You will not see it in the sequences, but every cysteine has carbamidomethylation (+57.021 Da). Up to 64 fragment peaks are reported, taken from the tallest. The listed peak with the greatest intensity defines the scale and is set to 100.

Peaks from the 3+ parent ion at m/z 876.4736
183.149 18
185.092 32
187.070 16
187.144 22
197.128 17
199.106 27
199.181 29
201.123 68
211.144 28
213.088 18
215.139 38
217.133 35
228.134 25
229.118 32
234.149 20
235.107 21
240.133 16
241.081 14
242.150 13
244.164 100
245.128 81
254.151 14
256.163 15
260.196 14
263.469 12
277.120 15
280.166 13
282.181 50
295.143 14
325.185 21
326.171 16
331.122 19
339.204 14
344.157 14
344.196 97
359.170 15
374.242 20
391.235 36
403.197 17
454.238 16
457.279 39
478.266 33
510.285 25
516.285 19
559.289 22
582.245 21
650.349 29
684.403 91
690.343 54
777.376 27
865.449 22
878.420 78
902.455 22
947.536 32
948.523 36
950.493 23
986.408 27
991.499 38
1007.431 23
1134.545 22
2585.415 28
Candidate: PFVIINPLAIDSNELLTSPDSFPK
Match confidence: good
Formula: C122H191N27O37
Monoisotopic mass: 2626.3894 Da
Precursor mass error: +3.6 ppm
Intensity explained: 44%
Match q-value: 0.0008
Neutral mass: 2626.399 Da
Annotated peaks: y2 (244.164), y3 (391.235), y4 (478.266), y6 (690.343), y7 (777.376), y8 (878.420), y9 (991.499), b2 (245.128), b3 (344.196), b4 (457.279), b6 (684.403), a2 (217.133), int(PLA) (282.181), int(INP) (325.185), int(SNE) (331.122)

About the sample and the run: The biological material was derived from Schistosoma mansoni. The enzyme used for digestion was trypsin.